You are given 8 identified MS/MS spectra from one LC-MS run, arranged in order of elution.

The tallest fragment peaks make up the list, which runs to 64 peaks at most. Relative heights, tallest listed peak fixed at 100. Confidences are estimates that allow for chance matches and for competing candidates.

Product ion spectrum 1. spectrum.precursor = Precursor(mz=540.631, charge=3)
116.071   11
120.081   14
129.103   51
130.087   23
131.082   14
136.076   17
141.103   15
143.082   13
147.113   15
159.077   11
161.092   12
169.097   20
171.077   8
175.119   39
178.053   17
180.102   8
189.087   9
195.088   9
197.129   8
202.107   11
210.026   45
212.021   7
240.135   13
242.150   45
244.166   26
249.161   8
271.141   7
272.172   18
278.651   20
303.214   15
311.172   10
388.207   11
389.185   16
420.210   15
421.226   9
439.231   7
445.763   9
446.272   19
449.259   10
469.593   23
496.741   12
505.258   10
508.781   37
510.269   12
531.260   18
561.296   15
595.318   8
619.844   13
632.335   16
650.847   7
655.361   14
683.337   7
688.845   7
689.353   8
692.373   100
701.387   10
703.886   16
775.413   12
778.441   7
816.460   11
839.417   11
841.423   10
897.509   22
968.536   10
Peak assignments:
147.113,y1 +K
244.166,y2 +P
701.387,y6
897.509,y8 +PV
449.259,y8++
968.536,y9 +A
619.844,y12++ +AAQ
655.361,y13++ +A
703.886,y14++ +P
469.593,y14+++
311.172,b4
129.103,y1-H2O
130.087,y1-NH3
What it could be:
#1 GGVPAAAQAPVAKEEPK: firm
Elemental formula: C71H118N20O23; Calculated mass: 1618.8679 Da; Cleavages seen: 8 of 16; Protein match: leucine--tRNA ligase (LEURS, D7FTL8); Protein positions: 27-43; Observed mass: 1618.871 Da

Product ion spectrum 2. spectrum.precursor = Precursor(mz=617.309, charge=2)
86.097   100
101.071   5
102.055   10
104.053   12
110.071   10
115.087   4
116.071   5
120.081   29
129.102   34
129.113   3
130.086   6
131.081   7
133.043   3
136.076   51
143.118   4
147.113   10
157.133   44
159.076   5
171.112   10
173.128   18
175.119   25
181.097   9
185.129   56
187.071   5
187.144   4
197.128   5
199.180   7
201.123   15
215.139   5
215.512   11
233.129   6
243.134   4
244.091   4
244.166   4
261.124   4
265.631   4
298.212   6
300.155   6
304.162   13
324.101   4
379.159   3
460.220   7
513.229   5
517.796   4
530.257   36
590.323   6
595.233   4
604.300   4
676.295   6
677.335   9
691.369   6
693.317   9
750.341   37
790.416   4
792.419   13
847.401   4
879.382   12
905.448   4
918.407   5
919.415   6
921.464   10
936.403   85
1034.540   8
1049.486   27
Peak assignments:
175.119,y1 +R
304.162,y2 +E
530.257,y4 +PE
693.317,y5 +Y
750.341,y6 +G
879.382,y7 +E
936.403,y8 +G
1049.486,y9 +I
185.129,b2 +AL
298.212,b3 +I
513.229,y4-NH3
676.295,y5-NH3
157.133,a2
143.118,internal IG-CO
159.076,internal GE-CO
171.112,internal IG
187.071,internal GE
233.129,internal YP-CO
244.091,internal GEG
261.124,internal YP
300.155,internal IGE
86.097,imm L/I
102.055,imm E
129.113,imm R
136.076,imm Y
What it could be:
#1 ALIGEGYPEER: firm
Elemental formula: C54H84N14O19; Calculated mass: 1232.6037 Da; Cleavages seen: 8 of 10; Protein match: Uncharacterized protein (Esi_0101_0046, D7FGR8); Protein positions: 193-203; Observed mass: 1232.603 Da

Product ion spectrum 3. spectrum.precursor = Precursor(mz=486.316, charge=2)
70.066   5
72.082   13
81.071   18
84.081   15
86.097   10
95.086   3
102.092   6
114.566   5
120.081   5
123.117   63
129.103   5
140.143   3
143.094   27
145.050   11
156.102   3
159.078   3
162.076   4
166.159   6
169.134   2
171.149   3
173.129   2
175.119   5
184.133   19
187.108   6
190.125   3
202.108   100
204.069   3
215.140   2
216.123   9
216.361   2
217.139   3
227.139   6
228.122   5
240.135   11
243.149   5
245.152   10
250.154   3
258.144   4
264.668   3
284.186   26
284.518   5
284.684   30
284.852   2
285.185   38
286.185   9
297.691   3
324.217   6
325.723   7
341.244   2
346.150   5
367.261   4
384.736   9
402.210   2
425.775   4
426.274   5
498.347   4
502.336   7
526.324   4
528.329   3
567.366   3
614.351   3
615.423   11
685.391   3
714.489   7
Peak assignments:
175.119,y1 +R
502.336,y4 +TLL
615.423,y5 +L
714.489,y6 +V
159.078,b2 +GT
258.144,b3 +V
240.135,b3-H2O
72.082,imm V
86.097,imm L/I
What it could be:
#1 GTVVLTLLR: good
Elemental formula: C44H82N12O12; Calculated mass: 970.6175 Da; Cleavages seen: 5 of 8; Protein match: Mx2, Mx-like dynamin-related GTPase (Mx2, D8LCF6); Protein positions: 758-766; Observed mass: 970.617 Da

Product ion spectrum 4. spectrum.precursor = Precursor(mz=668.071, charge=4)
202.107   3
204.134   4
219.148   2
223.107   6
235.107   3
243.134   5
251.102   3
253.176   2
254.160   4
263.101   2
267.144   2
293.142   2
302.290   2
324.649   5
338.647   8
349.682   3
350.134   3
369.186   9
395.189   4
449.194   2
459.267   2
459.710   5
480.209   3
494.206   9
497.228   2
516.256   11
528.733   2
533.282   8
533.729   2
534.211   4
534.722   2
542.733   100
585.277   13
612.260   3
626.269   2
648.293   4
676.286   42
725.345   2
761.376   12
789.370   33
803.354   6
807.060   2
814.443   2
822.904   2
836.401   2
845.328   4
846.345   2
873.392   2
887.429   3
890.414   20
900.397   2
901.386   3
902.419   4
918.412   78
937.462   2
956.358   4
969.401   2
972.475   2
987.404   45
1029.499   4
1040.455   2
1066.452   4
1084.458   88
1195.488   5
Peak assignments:
204.134,y2 +GK
803.354,y7
902.419,y8 +V
822.904,y14++
887.429,y15++ +E
972.475,y17++ +AV
1029.499,y18++ +N
807.060,y21+++ +DFV
251.102,b2 +YS
612.260,b5 +DFV
626.269,b11-NH3++
223.107,a2
What it could be:
#1 YSDFVNAVEKDEIEKVSFSYDGK: good
Elemental formula: C120H177N27O42; Calculated mass: 2668.2544 Da; Cleavages seen: 8 of 22; Protein match: FtsH protease (FTSH, D8LBE1); Protein positions: 131-153; Observed mass: 2668.255 Da

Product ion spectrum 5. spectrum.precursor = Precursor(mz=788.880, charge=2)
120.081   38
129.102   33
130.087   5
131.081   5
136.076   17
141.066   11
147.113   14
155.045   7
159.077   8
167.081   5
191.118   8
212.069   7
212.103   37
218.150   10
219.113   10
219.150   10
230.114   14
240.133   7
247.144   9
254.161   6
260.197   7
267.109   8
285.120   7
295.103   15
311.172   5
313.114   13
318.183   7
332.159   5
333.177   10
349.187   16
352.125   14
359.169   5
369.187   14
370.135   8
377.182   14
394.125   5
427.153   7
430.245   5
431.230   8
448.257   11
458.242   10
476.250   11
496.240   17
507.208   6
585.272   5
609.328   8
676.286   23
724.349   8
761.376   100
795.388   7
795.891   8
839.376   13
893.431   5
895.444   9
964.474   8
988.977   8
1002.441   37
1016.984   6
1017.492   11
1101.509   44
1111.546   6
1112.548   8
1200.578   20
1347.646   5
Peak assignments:
147.113,y1 +K
218.150,y2 +A
333.177,y3 +D
496.240,y4 +Y
609.328,y5 +I
724.349,y6 +D
839.376,y7 +D
1002.441,y8 +Y
1101.509,y9 +V
1200.578,y10 +V
1347.646,y11 +F
159.077,b2 +GT
230.114,b3 +A
377.182,b4 +F
476.250,b5 +V
129.102,y1-H2O
130.087,y1-NH3
141.066,b2-H2O
212.103,b3-H2O
359.169,b4-H2O
458.242,b5-H2O
131.081,a2
349.187,a4
448.257,a5
191.118,internal AF-CO
219.113,internal AF
219.150,internal FV-CO
247.144,internal FV
318.183,internal AFV
394.125,internal YDD
507.208,internal YDDI
120.081,imm F
136.076,imm Y
What it could be:
#1 GTAFVVYDDIYDAK: firm
Elemental formula: C73H105N15O24; Calculated mass: 1575.7457 Da; Cleavages seen: 12 of 13; Protein match: RRM domain-containing protein (Esi_0042_0051, D7G0W6); Protein positions: 48-61; Observed mass: 1575.745 Da

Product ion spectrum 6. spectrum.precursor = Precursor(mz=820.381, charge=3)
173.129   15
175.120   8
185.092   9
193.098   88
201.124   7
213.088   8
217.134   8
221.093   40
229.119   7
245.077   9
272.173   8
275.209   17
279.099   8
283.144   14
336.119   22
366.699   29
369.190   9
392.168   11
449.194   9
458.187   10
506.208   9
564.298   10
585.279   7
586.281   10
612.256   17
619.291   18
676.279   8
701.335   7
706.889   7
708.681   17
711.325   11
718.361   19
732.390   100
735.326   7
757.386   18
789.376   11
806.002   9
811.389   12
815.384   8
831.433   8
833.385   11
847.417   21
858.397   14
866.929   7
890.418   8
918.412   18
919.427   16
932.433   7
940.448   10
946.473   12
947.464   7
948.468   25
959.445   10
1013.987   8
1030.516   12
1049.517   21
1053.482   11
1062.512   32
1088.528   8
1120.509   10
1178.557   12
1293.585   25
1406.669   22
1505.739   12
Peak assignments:
275.209,y2 +KK
564.298,y5 +SSD
732.390,y7 +PA
366.699,y7++
847.417,y8 +D
948.468,y9 +T
1049.517,y10 +T
1178.557,y11 +E
1293.585,y12 +D
1406.669,y13 +L
1505.739,y14 +V
866.929,y16++ +NL
940.448,y17++ +M[Oxidation]
1013.987,y18++ +F
1062.512,y19++ +P
708.681,y19+++
221.093,b2 +GY
336.119,b3 +D
1053.482,b9
1030.516,y19-CH4SO++
193.098,a2
185.092,internal DP-CO
201.124,internal LD-CO
213.088,internal DP
229.119,internal LD
245.077,internal DE
279.099,internal YD
392.168,internal PFM[Oxidation]
458.187,internal PASSD
506.208,internal PFM[Oxidation]N
586.281,internal PASSDK
619.291,internal PFM[Oxidation]NL
718.361,internal PFM[Oxidation]NLV
What it could be:
#1 GYDPFM[Oxidation]NLVLDETTDPASSDKK: firm
Elemental formula: C106H163N25O40S; Calculated mass: 2458.1210 Da; Cleavages seen: 15 of 21; Protein match: Small nuclear ribonucleoprotein G (SmG, D8LRR0); Protein positions: 32-53; Observed mass: 2458.121 Da

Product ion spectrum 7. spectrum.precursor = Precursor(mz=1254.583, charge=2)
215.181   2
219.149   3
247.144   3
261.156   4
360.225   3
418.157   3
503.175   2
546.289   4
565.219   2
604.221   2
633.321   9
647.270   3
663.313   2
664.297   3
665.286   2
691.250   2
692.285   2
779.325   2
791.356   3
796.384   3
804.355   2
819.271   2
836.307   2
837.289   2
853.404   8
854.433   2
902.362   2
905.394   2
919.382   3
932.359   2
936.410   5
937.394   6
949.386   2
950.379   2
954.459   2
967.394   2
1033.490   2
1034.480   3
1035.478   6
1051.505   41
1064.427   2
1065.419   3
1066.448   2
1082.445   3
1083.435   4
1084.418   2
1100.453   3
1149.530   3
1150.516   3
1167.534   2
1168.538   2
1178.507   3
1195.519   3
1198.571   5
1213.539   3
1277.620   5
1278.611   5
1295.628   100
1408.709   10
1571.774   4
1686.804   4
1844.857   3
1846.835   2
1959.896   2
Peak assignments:
261.156,y2 +NK
360.225,y3 +V
546.289,y5 +GE
633.321,y6 +S
796.384,y7 +Y
853.404,y8 +G
954.459,y9 +T
1051.505,y10 +P
1198.571,y11 +F
1295.628,y12 +P
1408.709,y13 +I
1571.774,y14 +Y
1686.804,y15 +D
1844.857,y17 +GT
1959.896,y18 +D
247.144,b2 +VF
664.297,b6
937.394,b9 +GTD
1100.453,b10 +Y
1213.539,b11 +I
1033.490,y10-H2O
1034.480,y10-NH3
1277.620,y12-H2O
1278.611,y12-NH3
647.270,b6-NH3
804.355,b8-H2O
919.382,b9-H2O
1082.445,b10-H2O
1083.435,b10-NH3
1195.519,b11-H2O
219.149,a2
418.157,internal STND
663.313,internal PFPTGY
What it could be:
#1 VFSTNDGTDYIPFPTGYSGEVNK: firm
Elemental formula: C113H162N26O39; Calculated mass: 2507.1492 Da; Cleavages seen: 16 of 22; Protein match: Uncharacterized protein (Esi_0037_0121, D8LLR3); Protein positions: 126-148; Observed mass: 2507.151 Da

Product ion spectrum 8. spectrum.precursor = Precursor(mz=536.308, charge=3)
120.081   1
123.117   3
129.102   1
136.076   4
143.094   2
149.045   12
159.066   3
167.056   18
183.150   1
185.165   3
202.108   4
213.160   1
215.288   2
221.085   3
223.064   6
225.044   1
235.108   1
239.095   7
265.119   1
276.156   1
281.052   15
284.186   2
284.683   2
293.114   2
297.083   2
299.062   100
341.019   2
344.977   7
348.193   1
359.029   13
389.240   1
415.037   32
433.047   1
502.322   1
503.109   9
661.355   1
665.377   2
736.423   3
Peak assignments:
276.156,y2 +EK
389.240,y3 +I
502.322,y4 +L
736.423,y6 +AY
213.160,b2 +VL
661.355,b6
129.102,y1-H2O
185.165,a2
136.076,imm Y
What it could be:
#1 VLYEVGPIAYLIEK: good
Elemental formula: C78H123N15O21; Calculated mass: 1605.9018 Da; Cleavages seen: 6 of 13; Protein match: Sedoheptulose-bisphosphatase (SBP, D7FKR0); Protein positions: 317-330; Observed mass: 1605.902 Da

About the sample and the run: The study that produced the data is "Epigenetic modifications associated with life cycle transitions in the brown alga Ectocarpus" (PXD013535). The specimen is from Ectocarpus siliculosus. The protein sample was treated with trypsin for digestion. MS instrument: Q Exactive HF-X | fragmentation: HCD.